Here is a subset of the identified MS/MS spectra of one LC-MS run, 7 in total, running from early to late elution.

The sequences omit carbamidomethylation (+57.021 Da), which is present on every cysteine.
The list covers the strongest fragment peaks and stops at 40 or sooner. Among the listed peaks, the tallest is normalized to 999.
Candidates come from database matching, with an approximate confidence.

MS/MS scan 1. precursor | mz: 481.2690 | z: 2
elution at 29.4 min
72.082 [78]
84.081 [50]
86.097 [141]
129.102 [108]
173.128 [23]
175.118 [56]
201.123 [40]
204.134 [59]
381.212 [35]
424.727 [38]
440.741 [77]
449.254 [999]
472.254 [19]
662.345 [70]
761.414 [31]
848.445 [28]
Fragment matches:
  204.134 y2
  662.345 y6
  761.414 y7
  381.212 y7++
  848.445 y8
  424.727 y8++
  201.123 b2
  129.102 y1-H2O
  173.128 a2
  72.082 V immonium
  84.081 K-NH3 immonium
  86.097 L/I immonium
Best hit: LSVSQKDGK (99%)
Calculated monoisotopic mass: 960.5240 Da | Source protein: Lipoprotein (PP_5449, A0A140FVZ9) | Location: 66-74

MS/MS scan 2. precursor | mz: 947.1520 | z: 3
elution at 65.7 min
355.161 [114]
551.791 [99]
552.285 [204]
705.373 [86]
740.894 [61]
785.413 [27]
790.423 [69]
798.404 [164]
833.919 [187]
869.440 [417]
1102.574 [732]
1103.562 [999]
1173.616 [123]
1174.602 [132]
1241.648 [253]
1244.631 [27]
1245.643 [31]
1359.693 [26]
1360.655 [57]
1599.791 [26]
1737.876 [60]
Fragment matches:
  790.423 y8
  1102.574 y11
  551.791 y11++
  1173.616 y12
  785.413 b8
  1241.648 b12
  705.373 b14++
  740.894 b15++
  798.404 b16++
  833.919 b17++
  1737.876 b18
  869.440 b18++
  355.161 int. EQP
Best hit: AVKAEQSAKAEQPAADAAPTNGALATTEK (90%)
Calculated monoisotopic mass: 2838.4359 Da | Source protein: Glucans biosynthesis protein G (opgG, Q88D03) | Location: 517-545

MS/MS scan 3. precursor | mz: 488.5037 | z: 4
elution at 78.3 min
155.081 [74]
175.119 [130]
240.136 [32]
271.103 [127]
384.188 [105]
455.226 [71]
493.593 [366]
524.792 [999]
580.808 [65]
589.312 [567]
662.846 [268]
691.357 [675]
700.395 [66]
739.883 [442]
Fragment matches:
  175.119 y1
  524.792 y9++
  589.312 y10++
  662.846 y11++
  691.357 y12++
  739.883 y13++
  493.593 y13+++
  271.103 b4-H2O
  384.188 b5-H2O
  455.226 b6-H2O
  155.081 int. PG
Best hit: SGGSIAPGFEGGQQPLHRR (90%)
Calculated monoisotopic mass: 1949.9820 Da | Source protein: Large ribosomal subunit protein uL15 (rplO, Q88QL6) | Location: 42-60

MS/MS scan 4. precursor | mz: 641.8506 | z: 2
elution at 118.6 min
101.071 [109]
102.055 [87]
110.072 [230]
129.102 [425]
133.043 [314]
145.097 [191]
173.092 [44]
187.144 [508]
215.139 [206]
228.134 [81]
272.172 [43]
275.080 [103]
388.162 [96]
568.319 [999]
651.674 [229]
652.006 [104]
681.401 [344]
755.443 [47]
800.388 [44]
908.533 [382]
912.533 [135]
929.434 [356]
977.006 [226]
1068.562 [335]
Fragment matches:
  272.172 y2
  568.319 y5
  681.401 y6
  908.533 y9
  1068.562 y10
  215.139 b2
  187.144 a2
  228.134 int. GGL
  275.080 int. CGG
  101.071 Q immonium
  133.043 C(cam) immonium
Best hit: TLCGGLLPAQPR (90%)
Calculated monoisotopic mass: 1281.6863 Da | Source protein: Uncharacterized protein (PP_2319, Q88KH1) | Location: 56-67

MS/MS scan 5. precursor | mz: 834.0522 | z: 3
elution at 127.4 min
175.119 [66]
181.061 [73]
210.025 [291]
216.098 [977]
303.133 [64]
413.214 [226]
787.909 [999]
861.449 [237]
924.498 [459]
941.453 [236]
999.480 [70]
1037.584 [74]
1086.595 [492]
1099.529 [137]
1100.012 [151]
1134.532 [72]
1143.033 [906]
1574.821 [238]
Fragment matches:
  413.214 y3
  924.498 y9
  1037.584 y10
  1574.821 y15
  787.909 y15++
  861.449 y16++
  941.453 y17++
  1099.529 y20++
  1143.033 y21++
  216.098 b2
  303.133 b3
  1134.532 y21-NH3++
Best hit: SQSSNDCFPTAMHIAAAQAVHEK (90%)
Calculated monoisotopic mass: 2499.1271 Da | Source protein: Fumarate hydratase class II (fumC, Q88M20) | Location: 135-157

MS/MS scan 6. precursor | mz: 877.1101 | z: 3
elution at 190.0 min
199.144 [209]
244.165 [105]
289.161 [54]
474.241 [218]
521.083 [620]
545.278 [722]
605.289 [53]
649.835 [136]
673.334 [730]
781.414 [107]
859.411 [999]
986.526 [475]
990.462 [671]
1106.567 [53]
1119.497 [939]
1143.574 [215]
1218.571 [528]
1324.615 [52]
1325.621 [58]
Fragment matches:
  289.161 y3
  474.241 y5
  545.278 y6
  673.334 y7
  859.411 y8
  990.462 y9
  1119.497 y10
  1218.571 y11
  199.144 b2
  605.289 b5
  986.526 b9
  649.835 b12++
Best hit: VVDQYGKPVPNTLVEMWQANAGGR (99%)
Calculated monoisotopic mass: 2628.3119 Da

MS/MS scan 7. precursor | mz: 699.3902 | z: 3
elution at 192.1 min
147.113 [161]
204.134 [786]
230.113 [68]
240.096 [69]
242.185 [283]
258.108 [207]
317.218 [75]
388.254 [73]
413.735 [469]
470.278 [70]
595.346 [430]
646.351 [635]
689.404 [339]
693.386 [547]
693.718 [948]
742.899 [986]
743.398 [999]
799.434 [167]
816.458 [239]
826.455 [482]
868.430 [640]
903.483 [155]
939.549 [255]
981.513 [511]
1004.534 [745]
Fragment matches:
  147.113 y1
  204.134 y2
  317.218 y3
  388.254 y4
  689.404 y7
  826.455 y8
  413.735 y8++
  939.549 y9
  470.278 y9++
  742.899 y14++
  799.434 y15++
  258.108 b2
  240.096 b2-H2O
  595.346 b5-NH3
  230.113 a2
  693.386 p-H2O+++
  693.718 p-NH3+++
  242.185 int. LK
  743.398 y14++ isotope
Best hit: QELKIPEGYVLHAMVAIGK (99%)
Calculated monoisotopic mass: 2095.1500 Da | Source protein: Oxidoreductase (Nitroreductase family) (PP_4588, Q88E78) | Location: 145-163

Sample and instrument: Sample species: Pseudomonas putida KT2440. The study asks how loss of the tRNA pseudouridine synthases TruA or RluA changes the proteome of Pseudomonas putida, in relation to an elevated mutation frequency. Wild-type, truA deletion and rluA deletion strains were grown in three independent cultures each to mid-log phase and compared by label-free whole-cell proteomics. The sample was digested using trypsin. Instrument used: LTQ Orbitrap XL.